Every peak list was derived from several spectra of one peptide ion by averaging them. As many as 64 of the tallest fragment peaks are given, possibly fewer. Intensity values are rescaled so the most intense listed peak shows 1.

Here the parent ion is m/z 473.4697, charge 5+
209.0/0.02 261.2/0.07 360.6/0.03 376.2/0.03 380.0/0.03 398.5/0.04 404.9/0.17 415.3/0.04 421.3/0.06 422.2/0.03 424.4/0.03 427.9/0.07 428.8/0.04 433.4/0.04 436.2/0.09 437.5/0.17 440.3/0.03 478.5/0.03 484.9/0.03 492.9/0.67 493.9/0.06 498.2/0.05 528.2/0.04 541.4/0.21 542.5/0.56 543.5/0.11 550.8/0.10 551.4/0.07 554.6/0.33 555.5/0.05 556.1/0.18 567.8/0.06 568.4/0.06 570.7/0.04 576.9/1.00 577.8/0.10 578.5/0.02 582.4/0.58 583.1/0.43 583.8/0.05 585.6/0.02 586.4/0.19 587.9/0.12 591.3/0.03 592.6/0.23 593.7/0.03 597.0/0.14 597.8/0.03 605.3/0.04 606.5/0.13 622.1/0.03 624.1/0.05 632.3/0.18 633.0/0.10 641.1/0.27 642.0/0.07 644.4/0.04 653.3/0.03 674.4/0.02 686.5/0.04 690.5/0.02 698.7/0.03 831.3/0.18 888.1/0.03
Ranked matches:
1. IHAAEHVILVQAIHQIITDNK: 0.99
PTMs: none | Chemical formula: C106H175N31O30 | Monoisotopic mass: 2362.3121 Da | Protein's organism: Schizosaccharomyces pombe | Order not fixed by the main ion series: I1-I8, I13-Q15, I16-T18, N20-K21
Marked peaks: 261.2 -> y2, 376.2 -> y3, 404.9 -> b11³⁺, 436.2 -> b8²⁺, 492.9 -> b9²⁺, 541.4 -> y9²⁺, 542.5 -> b10²⁺, 554.6 -> b15³⁺, 576.9 -> y10²⁺, 606.5 -> b11²⁺, 633.0 -> b12-H2O²⁺, 641.1 -> y11²⁺, 831.3 -> y7 or b15²⁺

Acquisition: The material is from Schizosaccharomyces pombe. Tandem mass spectra were obtained by CID. Fragment tolerance: 0.5 m/z.